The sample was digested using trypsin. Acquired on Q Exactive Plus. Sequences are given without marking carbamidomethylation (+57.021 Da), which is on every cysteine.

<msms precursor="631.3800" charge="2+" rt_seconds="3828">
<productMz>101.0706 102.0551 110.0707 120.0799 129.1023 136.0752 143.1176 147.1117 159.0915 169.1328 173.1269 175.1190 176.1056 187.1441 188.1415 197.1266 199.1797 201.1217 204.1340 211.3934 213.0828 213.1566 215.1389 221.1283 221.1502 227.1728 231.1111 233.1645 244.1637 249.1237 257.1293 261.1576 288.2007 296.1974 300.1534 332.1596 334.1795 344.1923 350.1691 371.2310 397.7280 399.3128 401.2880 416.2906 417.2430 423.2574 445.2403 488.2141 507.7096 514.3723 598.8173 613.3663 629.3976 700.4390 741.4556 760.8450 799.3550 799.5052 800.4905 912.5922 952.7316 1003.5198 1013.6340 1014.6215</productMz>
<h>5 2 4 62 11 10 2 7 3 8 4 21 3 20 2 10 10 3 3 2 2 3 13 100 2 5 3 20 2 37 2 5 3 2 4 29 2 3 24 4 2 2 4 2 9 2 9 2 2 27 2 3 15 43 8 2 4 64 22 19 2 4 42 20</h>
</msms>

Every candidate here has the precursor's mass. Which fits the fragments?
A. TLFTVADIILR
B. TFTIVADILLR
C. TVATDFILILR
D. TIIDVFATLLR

B; TFTIVADILLR.

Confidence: confident, 99%
Peak identities:
ion	m/z
imm F	120.0799
y1	175.1190
int(TI-CO)	187.1441
int(TI-H2O)	197.1266
int(TI)	215.1389
a2	221.1283
b2-H2O	231.1111
b2	249.1237
y2	288.2007
int(ADI)	300.1534
b3-H2O	332.1596
b3	350.1691
y3	401.2880
b4-H2O	445.2403
y4	514.3723
y5	629.3976
y6	700.4390
y7	799.5052
y8	912.5922
y9	1013.6340